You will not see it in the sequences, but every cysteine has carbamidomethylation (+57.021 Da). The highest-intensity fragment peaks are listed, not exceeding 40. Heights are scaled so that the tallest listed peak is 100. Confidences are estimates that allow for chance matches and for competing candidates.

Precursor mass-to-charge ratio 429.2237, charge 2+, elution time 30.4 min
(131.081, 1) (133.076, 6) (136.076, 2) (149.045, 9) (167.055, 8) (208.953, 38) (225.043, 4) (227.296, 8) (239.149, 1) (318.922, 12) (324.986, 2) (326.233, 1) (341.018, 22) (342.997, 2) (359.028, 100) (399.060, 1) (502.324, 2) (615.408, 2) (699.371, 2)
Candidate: TGYFLEK (prob. 55%)
Precursor neutral mass: 856.433 Da
Fragment annotation: 699.371 is y5+; 131.081 is a2+; 136.076 is imm(Y)

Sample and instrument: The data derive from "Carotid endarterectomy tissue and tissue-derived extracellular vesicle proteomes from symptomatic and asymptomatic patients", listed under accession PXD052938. The sample was prepared from Homo sapiens. Tissue was pulverised and extracted in RIPA buffer. EVs were isolated by collagenase digestion, size exclusion chromatography and density gradient ultracentrifugation. Digestion used the PreOmics iST kit (Lys-C/trypsin). Label-free LC-MS/MS was run on an Orbitrap Exploris 480. Protease for the digest: trypsin. Fragmentation: HCD; instrument: Orbitrap Exploris 480.